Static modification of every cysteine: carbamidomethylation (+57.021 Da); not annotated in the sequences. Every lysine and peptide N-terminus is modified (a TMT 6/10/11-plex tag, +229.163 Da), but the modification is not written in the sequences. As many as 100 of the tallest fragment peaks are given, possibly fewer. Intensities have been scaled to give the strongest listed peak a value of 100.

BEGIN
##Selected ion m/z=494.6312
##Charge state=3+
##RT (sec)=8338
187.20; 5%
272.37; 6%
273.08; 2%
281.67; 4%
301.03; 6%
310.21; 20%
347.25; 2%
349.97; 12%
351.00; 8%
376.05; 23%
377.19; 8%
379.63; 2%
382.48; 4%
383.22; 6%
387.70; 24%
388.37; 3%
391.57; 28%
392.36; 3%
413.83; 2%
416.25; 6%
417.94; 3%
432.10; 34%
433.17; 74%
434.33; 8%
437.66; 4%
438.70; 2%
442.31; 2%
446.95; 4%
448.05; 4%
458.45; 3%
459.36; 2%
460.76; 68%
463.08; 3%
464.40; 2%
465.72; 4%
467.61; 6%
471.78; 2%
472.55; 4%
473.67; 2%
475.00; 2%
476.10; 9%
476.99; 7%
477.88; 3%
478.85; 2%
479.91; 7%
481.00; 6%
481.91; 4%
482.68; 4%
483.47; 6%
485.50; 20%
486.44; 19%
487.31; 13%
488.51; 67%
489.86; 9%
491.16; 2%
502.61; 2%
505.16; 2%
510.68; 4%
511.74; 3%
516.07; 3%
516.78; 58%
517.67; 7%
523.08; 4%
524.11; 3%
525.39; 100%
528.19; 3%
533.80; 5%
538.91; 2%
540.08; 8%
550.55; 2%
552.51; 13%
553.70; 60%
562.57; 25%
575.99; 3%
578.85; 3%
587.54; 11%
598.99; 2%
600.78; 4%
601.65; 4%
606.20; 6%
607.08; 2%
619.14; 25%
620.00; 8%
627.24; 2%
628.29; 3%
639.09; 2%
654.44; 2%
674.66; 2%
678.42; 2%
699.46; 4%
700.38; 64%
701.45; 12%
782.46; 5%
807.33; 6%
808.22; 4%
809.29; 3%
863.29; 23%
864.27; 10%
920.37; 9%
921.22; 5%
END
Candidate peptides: {"FPLIYGEGK": "99%"}
PTMs: only the fixed ones | Chemical formula: C66[13C]8H114N12[15N]2O17 | Theoretical neutral mass: 1480.8695 Da | Backbone bonds with an ion: 5 of 8 | Stretches of unproven order: F1-I4
Marked peaks:
525.39,b7^2+
433.17,y2
460.76,b6^2+
488.51,p-18^3+
700.38,b4
553.70,b8^2+ or y8^2+
432.10,b5^2+
391.57,y5^2+
619.14,y4
863.29,b5
376.05,y1
310.21,y4^2+
701.45,b4 M+1
864.27,b5 M+1
920.37,b6
620.00,y4 M+1
434.33,y2 M+1
921.22,b6 M+1

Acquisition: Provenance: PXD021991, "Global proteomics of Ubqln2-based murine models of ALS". Species listed for the study: Homo sapiens and Mus musculus. Recorded for this sample: material: hippocampus; tmt channels: Ubqln2 knockout and wild type littermates mixed; method: TMT10-plex SPS-MS3, Orbitrap Fusion; fraction: 9. Peptides were generated by digestion with trypsin. The fragments were produced by CID. MS2 resolution: low (0.5 m/z tolerance).